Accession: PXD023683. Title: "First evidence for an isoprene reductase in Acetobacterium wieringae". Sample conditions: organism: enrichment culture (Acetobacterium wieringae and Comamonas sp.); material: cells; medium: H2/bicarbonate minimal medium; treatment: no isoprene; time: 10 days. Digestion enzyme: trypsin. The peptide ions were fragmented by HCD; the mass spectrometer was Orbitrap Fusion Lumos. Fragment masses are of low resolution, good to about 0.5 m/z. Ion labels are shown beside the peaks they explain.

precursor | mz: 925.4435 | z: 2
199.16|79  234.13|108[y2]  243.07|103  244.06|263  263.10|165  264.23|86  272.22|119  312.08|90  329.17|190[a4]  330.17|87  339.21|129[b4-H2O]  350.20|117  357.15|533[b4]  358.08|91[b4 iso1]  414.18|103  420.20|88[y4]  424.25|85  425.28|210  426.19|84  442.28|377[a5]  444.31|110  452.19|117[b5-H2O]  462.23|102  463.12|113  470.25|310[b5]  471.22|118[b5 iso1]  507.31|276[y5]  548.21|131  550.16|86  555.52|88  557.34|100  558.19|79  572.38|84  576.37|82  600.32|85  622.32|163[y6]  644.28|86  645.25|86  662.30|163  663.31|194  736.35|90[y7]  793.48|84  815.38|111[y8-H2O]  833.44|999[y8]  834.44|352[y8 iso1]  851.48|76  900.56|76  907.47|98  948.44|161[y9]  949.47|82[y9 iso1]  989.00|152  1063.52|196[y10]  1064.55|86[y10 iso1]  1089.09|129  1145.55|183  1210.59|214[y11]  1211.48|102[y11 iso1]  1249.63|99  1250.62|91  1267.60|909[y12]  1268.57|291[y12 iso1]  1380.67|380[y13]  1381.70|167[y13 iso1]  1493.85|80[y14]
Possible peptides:
#1 LGGEIIGFDDPNN[+0.9840]SSVSK: 0.85
#2 LGGEIIGFDDPN[+0.9840]NSSVSK: 0.15
Same sequence; the site is what is uncertain.
Modifications: deamidation on N13
Elemental formula: C79H124N20O31
Theoretical neutral mass: 1848.8741 Da
Mass error: -0.9 ppm
Intensity explained: 62%
Observed mass: 1848.872 Da
Stretches of unproven order: L1-E4, S15-V16, S17-K18